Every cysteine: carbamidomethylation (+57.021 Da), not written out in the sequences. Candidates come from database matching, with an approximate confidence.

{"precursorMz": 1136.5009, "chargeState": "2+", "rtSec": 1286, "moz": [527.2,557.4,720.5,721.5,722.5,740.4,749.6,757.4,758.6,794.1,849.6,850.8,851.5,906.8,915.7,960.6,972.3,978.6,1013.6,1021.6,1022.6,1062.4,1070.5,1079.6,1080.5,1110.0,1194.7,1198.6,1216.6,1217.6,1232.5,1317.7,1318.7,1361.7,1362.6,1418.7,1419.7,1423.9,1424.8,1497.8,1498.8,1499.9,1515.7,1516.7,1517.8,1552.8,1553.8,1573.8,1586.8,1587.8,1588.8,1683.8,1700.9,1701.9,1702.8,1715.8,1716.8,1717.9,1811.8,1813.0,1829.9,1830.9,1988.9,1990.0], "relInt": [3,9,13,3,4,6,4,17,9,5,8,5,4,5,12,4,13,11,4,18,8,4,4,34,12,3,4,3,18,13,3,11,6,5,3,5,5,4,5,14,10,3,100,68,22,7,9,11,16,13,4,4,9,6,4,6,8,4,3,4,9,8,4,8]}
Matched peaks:
m/z 557.4: y5
m/z 720.5: y6 +Y
m/z 849.6: y7 +E
m/z 978.6: y8 +E
m/z 1079.6: y9 +T
m/z 1216.6: y10 +H
m/z 1317.7: y11 +T
m/z 1418.7: y12 +T
m/z 1515.7: y13 +P
m/z 1586.8: y14 +A
m/z 794.1: y14 2+
m/z 1700.9: y15 +N
m/z 1829.9: y16 +E
m/z 915.7: y16 2+
m/z 972.3: y17 2+ +I
m/z 1021.6: y18 2+ +V
m/z 757.4: b7
m/z 1423.9: b13
m/z 1552.8: b14 +E
m/z 1715.8: b15 +Y
m/z 1988.9: b18 +SGE
m/z 960.6: y8-H2O
m/z 1198.6: y10-H2O
m/z 1497.8: y13-H2O
m/z 1683.8: y15-NH3
m/z 1811.8: y16-H2O
m/z 740.4: b7-NH3
m/z 721.5: y6 isotope
m/z 1080.5: y9 isotope
m/z 1217.6: y10 isotope
m/z 1318.7: y11 isotope
m/z 1419.7: y12 isotope
m/z 1498.8: y13-H2O isotope
m/z 1516.7: y13 isotope
m/z 1553.8: b14 isotope
m/z 1587.8: y14 isotope
m/z 1701.9: y15 isotope
m/z 1813.0: y16-H2O isotope
m/z 1830.9: y16 isotope
Best match: DDVIENAPTTHTEEYSGEEK(+8), 0.99
Molecular formula: C88[13C]6H142N22[15N]2O41
Backbone bonds with an ion: 15 of 19
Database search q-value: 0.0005
Protein: Protein arginine N-methyltransferase 5 (Prmt5, A0A0R4J049)
Residues: 165-184
Species: Mus musculus
Precursor neutral mass: 2270.987 Da
Order taken from the database: S16-E18, E19-K20

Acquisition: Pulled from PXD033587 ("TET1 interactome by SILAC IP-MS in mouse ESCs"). The sample was taken from Mus musculus. Recorded for this sample: material: embryonic stem cells; silac mix: empty vector IP (light) vs Tet1 FLAG IP (heavy). Proteolytic enzyme: trypsin. MS2 spectra: CID, acquired on LTQ Orbitrap Velos. Fragment tolerance: 0.5 m/z.